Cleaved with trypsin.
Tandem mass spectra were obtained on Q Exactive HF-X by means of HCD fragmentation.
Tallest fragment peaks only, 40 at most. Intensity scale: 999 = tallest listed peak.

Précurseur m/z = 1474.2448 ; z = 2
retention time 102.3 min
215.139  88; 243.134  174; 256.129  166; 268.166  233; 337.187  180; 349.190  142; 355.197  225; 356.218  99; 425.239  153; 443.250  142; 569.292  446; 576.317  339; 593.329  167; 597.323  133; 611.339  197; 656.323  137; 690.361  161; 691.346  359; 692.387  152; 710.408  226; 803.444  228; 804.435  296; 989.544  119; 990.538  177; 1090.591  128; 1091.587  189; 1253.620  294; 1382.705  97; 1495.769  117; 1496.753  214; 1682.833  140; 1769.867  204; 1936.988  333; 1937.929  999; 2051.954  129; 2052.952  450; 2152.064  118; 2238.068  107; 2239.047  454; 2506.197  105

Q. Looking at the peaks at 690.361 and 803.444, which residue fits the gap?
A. The gap amounts to 113.083; the matching residue is leucine or isoleucine (L/I) at residue mass 113.084.

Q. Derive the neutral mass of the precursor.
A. 2946.475 Da, which is the difference m/z − 1.00728 multiplied by 2.

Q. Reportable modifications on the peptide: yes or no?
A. No.

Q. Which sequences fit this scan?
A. ELLSPAVSVDPASWNQYTSVLNGGLAMK
ID confidence: 0.99

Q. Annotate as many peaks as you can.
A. 349.190: y3, 576.317: y6, 690.361: y7, 803.444: y8, 989.544: y10, 1090.591: y11, 1495.769: y14, 2238.068: y21, 243.134: b2, 356.218: b3, 443.250: b4, 611.339: b6, 710.408: b7, 425.239: b4-H2O, 593.329: b6-H2O, 215.139: a2, 256.129: internal SPA, 268.166: internal PAV, 355.197: internal SPAV, 569.292: internal PAVSVD

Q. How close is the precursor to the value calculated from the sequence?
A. The calculated m/z equals 1474.2471; accordingly, the error equals -1.6 ppm.

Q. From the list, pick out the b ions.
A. b2, b3, b4, b6 and b7.

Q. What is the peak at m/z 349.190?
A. The peak at m/z 349.190 is y3: the last 3 residues (AMK), charge 1+.

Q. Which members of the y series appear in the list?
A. y3, y6, y7, y8, y10, y11, y14 and y21.